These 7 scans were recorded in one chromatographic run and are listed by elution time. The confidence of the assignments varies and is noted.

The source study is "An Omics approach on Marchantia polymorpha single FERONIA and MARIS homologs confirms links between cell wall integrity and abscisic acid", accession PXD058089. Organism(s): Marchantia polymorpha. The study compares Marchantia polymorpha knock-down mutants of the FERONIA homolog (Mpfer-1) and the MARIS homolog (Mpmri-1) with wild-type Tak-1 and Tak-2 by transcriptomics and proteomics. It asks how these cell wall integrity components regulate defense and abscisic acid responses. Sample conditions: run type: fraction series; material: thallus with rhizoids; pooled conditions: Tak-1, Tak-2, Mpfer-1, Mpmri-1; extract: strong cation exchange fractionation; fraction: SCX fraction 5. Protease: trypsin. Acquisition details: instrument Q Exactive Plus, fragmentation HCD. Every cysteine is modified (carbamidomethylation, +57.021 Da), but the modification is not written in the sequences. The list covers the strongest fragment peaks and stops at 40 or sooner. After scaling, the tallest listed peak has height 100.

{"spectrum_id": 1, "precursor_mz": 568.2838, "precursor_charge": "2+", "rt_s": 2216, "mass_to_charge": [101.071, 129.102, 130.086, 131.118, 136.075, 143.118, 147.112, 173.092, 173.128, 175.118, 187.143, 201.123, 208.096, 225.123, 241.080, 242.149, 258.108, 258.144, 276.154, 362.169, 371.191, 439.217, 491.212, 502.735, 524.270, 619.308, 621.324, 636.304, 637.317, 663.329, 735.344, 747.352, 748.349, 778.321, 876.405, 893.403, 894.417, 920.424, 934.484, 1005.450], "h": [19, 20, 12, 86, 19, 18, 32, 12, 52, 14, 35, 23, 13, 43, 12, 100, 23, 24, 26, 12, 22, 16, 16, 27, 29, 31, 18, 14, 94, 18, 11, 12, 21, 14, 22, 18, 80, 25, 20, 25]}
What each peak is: y1 (147.112), y2 (276.154), y4 (524.270), y5 (637.317), y7 (894.417), b2 (242.149), b3 (371.191), y1-H2O (129.102), y1-NH3 (130.086), y2-H2O (258.144), y5-H2O (619.308), y6-NH3 (748.349), y7-H2O (876.405), y8-NH3 (1005.450), y8-H2O²⁺ (502.735), b2-NH3 (225.123), int QE (258.108), int P[Oxidation]TF (362.169), int P[Oxidation]TFE (491.212), Q immonium (101.071)
Ranking:
1) LQEQP[Oxidation]TFEK (favoured)
Measured neutral mass: 1134.553 Da

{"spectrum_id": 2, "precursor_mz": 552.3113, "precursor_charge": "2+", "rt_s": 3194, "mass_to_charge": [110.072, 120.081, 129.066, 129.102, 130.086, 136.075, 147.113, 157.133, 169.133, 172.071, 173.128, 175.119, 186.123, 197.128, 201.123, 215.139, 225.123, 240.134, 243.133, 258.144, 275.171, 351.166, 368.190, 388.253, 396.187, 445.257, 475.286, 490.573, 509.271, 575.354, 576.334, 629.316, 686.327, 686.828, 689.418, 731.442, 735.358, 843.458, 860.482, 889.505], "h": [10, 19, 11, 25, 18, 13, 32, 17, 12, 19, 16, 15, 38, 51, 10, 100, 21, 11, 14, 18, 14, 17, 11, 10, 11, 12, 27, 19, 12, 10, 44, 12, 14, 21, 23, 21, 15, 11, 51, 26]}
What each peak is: y1 (147.113), y2 (275.171), y3 (388.253), y4 (475.286), y5 (576.334), y6 (689.418), y8 (860.482), b2 (243.133), y1-H2O (129.102), y1-NH3 (130.086), y2-NH3 (258.144), y8-NH3 (843.458), b2-H2O (225.123), b4-H2O (396.187), b5-H2O (509.271), a2 (215.139), int GN (172.071), int SL-CO (173.128), int SL (201.123)
Ranking:
1) EIGNLTSLQK as its M+1 isotope (secure)
PTMs: none
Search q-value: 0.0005
Measured neutral mass: 1102.608 Da (M+1 peak)

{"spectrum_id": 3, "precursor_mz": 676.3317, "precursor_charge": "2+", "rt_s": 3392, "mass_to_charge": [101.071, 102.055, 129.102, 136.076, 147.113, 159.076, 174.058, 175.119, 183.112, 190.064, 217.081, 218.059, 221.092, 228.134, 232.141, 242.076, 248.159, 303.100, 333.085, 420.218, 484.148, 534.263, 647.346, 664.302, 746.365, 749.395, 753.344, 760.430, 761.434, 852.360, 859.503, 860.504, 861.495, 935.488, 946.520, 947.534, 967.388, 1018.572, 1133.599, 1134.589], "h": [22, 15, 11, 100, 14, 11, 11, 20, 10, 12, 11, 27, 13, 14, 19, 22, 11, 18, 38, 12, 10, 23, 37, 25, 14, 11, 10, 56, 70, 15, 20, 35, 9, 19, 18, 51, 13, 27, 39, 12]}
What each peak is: y1 (175.119), y4 (420.218), y5 (534.263), y6 (647.346), y7 (760.430), y8 (859.503), b2 (218.059), b3 (333.085), a2 (190.064), y7 13C (761.434), y8 13C (860.504)
Ranking:
1) GCDASVLLNSASR as its M+2 isotope (secure)
PTMs: only the fixed ones
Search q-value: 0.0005
Measured neutral mass: 1350.649 Da (M+2 peak)

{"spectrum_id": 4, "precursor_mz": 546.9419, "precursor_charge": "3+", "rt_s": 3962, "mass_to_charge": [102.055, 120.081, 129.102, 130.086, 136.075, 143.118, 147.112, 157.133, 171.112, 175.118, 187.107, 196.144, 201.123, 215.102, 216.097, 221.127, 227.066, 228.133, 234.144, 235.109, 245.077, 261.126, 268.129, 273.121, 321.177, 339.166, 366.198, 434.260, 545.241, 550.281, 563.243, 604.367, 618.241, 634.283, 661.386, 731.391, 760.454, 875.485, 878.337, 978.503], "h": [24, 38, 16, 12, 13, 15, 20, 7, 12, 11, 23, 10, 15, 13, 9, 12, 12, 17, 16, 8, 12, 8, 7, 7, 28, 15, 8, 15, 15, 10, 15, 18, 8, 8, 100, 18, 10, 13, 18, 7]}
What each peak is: y1 (147.112), y2 (234.144), y3 (321.177), y4 (434.260), y6 (604.367), y7 (661.386), y8 (760.454), y9 (875.485), b2 (261.126), b5 (563.243), b6 (634.283), y1-H2O (129.102), y1-NH3 (130.086), b5-H2O (545.241), int GL-CO (143.118), int GL (171.112), int DV-CO (187.107), int IS (201.123), int DV (215.102), int TN (216.097), int ED-H2O (227.066), int GGL (228.133), int ED (245.077), int NSA (273.121), E immonium (102.055)
Ranking:
1) IM[Oxidation]TNSAEDVGGLISSK as its M+1 isotope (secure)
PTMs: oxidation on M2
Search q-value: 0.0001
Measured neutral mass: 1637.804 Da (M+1 peak)

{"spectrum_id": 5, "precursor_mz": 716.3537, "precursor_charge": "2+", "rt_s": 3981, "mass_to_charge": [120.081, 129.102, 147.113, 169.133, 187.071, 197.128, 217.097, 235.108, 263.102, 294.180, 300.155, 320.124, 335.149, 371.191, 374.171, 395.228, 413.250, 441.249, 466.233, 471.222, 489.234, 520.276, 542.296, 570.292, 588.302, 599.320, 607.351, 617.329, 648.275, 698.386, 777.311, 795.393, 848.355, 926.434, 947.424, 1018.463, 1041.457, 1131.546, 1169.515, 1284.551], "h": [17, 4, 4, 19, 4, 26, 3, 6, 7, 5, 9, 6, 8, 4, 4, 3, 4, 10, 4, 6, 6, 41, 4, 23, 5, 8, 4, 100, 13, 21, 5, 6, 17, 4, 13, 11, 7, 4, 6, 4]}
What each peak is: y2 (335.149), y5 (648.275), y6 (777.311), y7 (848.355), y8 (947.424), y9 (1018.463), y10 (1131.546), b2 (187.071), b3 (300.155), b4-H2O (395.228)
Ranking:
1) EGILAVAEPTDCR as its M+1 isotope (secure)
PTMs: only the fixed ones
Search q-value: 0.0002
Measured neutral mass: 1430.693 Da (M+1 peak)

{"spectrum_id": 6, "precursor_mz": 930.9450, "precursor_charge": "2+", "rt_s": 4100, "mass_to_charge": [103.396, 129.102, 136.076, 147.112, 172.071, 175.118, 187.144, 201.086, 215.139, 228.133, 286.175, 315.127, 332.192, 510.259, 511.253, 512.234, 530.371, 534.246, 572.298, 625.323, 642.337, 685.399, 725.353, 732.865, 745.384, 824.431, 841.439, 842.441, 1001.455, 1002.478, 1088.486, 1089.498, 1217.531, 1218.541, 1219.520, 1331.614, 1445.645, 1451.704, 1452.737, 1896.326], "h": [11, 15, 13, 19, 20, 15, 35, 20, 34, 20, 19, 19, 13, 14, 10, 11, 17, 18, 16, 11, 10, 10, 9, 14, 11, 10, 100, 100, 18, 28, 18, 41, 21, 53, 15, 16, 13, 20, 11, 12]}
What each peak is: y1 (147.112), y3 (332.192), y5 (534.246), y8 (841.439), y9 (1001.455), y10 (1088.486), y11 (1217.531), b2 (215.139), b3 (286.175), b6 (642.337), y1-H2O (129.102), y8-NH3 (824.431), b5-H2O (511.253), b5-NH3 (512.234), b6-NH3 (625.323), a2 (187.144), int AEN (315.127), y8 13C (842.441), y10 13C (1089.498), y11 13C (1218.541)
Ranking:
1) TLAENLESCPPLSDGQK as its M+2 isotope (probable)
2) TLAEN[Deamidated]LESCPPLSDGQK as its M+1 isotope (outside chance)
Either deamidation, or the instrument picked a heavier isotope.
PTMs: only the fixed ones
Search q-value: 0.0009
Measured neutral mass: 1859.875 Da (M+2 peak)

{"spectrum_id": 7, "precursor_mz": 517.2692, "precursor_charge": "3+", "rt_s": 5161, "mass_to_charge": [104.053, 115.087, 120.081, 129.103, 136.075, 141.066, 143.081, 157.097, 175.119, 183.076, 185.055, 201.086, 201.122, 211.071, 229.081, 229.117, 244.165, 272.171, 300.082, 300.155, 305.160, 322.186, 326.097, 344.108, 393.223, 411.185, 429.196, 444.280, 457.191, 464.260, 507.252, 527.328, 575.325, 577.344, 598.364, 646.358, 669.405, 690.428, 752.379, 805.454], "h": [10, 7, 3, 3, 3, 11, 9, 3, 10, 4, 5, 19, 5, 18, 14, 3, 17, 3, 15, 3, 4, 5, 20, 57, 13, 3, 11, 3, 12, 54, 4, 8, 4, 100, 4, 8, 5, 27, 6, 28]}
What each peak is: y2 (244.165), y4 (444.280), y5 (575.325), y6 (646.358), b2 (143.081), y1-H2O (129.103), a2 (115.087), M immonium (104.053)
Ranking:
1) AAAEVLDTMAMSLPK as its M+2 isotope (favoured)
Measured neutral mass: 1548.786 Da (M+2 peak)